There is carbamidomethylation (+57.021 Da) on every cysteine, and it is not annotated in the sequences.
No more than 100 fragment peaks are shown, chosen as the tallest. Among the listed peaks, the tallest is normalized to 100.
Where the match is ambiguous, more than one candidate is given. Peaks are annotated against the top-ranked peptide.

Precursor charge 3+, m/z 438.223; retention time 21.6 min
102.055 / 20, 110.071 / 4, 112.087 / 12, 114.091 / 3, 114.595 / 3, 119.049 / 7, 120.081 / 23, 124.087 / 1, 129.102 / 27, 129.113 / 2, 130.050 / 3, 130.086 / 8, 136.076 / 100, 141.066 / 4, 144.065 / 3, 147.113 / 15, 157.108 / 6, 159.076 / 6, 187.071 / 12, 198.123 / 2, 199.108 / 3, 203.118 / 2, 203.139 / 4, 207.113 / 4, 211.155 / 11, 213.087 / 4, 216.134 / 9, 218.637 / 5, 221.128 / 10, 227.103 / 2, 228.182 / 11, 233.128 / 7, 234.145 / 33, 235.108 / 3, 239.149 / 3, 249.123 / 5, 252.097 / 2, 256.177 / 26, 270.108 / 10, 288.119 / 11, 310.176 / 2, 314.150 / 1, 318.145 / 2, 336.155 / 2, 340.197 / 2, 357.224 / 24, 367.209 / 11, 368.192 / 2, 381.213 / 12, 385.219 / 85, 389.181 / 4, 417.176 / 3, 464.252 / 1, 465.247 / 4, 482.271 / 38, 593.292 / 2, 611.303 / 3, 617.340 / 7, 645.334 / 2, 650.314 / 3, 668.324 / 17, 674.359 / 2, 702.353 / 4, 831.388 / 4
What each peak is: y1+ +K = 147.113; y2+ +S = 234.145; y3+ +F = 381.213; y5+ +ET = 611.303; y6+ +G = 668.324; b2+ +RV = 256.177; b3+ +E = 385.219; b4+ +P = 482.271; b5+ +Y = 645.334; b6+ +G = 702.353; y1-H2O+ = 129.102; y1-NH3+ = 130.086; y2-H2O+ = 216.134; y4-H2O+ = 464.252; y5-H2O+ = 593.292; y6-H2O+ = 650.314; b2-NH3+ = 239.149; b2-NH3++ = 120.081; b3-H2O+ = 367.209; b3-NH3+ = 368.192; b4-NH3+ = 465.247; b4-NH3++ = 233.128; a1+ = 129.113; a2+ = 228.182; a3+ = 357.224; a5+ = 617.340; a6+ = 674.359; GE-CO internal = 159.076; GE internal = 187.071; EP-CO internal = 199.108; FS-CO internal = 207.113; TF-CO internal = 221.128; EP internal = 227.103; FS internal = 235.108; TF internal = 249.123; GET-H2O internal = 270.108; GET internal = 288.119; PYG internal = 318.145; TFS internal = 336.155; imm. E = 102.055; imm. R-NH3 = 112.087; imm. Y = 136.076
Proposed sequence: RVEPYGETFSK
Confidence in the match: very strong
Lower-ranked matches: none found
Mods: none
Chemical formula: C59H89N15O19
Calculated monoisotopic mass: 1311.6459 Da
Explained intensity: 88%
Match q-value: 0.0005
Protein match: Apolipoprotein A-IV (APOA4, F6RZ27)
Position in protein: 309-319
Taxon: Equus caballus
Neutral mass: 1311.647 Da

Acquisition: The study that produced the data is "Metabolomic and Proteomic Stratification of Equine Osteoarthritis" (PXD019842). Species: Equus caballus. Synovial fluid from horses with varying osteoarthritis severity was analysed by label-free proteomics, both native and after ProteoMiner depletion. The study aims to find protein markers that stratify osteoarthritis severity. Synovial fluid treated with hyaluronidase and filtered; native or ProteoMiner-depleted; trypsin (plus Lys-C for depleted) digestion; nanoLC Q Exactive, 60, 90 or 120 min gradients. enzyme=trypsin. Instrument = Q Exactive.